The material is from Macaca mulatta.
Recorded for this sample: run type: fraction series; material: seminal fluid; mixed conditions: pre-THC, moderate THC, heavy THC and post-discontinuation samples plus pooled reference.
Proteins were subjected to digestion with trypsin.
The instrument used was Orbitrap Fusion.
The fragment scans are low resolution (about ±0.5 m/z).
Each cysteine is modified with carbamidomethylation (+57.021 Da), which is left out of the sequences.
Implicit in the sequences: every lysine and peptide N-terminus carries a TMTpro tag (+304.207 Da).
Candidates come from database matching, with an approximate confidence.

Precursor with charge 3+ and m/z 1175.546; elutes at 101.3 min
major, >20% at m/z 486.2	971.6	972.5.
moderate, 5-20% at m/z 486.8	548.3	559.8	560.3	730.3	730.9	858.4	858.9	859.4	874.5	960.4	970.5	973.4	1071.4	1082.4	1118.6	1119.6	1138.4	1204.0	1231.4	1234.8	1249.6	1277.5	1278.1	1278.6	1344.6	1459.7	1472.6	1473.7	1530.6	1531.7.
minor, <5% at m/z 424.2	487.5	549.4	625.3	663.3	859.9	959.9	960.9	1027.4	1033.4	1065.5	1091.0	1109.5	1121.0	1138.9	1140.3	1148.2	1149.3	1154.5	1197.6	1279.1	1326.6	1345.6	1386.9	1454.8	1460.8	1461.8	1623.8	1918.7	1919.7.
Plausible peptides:
1. AQCDEYCIQGDNCFPIMFPPNDPK: high, 99%
Elemental formula: C141[13C]14H232N34[15N]4O47S4; Share of listed intensity explained: 65%; Neutral mass: 3523.616 Da; Order not shown by the fragments: A1-Y6, G10-C13, P15-I16, P20-N21, P23-K24
Fragment annotation:
m/z 486.2: b2-H2O or y6 2+
m/z 548.3: y2
m/z 549.4: y2 isotope
m/z 559.8: y7 2+
m/z 625.3: y8 2+
m/z 663.3: y3
m/z 730.3: y10 2+
m/z 874.5: y5
m/z 959.9: b13 2+
m/z 971.6: y6
m/z 972.5: y6 isotope
m/z 1027.4: y15 2+
m/z 1033.4: b14 2+
m/z 1071.4: b6
m/z 1091.0: y16 2+
m/z 1118.6: y7
m/z 1119.6: y7 isotope
m/z 1138.4: b16 2+
m/z 1204.0: b17 2+
m/z 1231.4: b7
m/z 1249.6: y8
m/z 1277.5: b18 2+
m/z 1344.6: b8
m/z 1345.6: b8 isotope
m/z 1459.7: y10
m/z 1460.8: y10 isotope
m/z 1472.6: b9
m/z 1473.7: b9 isotope
m/z 1918.7: b13
m/z 1919.7: b13 isotope